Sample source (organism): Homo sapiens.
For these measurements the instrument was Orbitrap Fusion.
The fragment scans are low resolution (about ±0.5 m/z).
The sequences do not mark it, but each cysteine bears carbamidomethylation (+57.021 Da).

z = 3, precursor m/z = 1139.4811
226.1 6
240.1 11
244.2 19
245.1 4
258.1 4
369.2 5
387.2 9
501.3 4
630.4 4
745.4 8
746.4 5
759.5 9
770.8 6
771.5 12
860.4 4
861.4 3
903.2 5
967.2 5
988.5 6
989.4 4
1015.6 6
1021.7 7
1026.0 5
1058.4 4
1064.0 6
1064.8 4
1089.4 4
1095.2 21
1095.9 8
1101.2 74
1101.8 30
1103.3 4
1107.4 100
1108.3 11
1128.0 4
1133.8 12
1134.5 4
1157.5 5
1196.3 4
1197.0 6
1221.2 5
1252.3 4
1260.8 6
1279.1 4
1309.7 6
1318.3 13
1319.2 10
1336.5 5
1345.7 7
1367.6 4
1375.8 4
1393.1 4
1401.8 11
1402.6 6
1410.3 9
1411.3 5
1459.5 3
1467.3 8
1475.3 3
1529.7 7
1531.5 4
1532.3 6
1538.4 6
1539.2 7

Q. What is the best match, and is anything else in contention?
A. EKEIS[Phospho]DDEAEEEKGEKEEEDKDDEEKPK - almost certain

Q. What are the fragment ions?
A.
y2: 244.2
y22²⁺: 1318.3
prec-H2O³⁺: 1133.8
b2-H2O: 240.1
b3: 387.2
y6: 745.4
y8: 988.5
y21²⁺: 1260.8
b26-H3PO4²⁺: 1538.4
y2-H2O: 226.1
y15²⁺: 903.2
b3-H2O: 369.2
y6+i: 746.4
b22²⁺: 1336.5
b19²⁺: 1157.5
y26-H3PO4²⁺: 1531.5
b21²⁺: 1279.1
y8+i: 989.4
y7: 860.4
y4: 501.3
y5: 630.4
y20²⁺: 1196.3
y23²⁺: 1375.8
b2: 258.1

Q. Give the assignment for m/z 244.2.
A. m/z 244.2 is labelled y2, which refers to the last 2 residues (PK), charge 1+.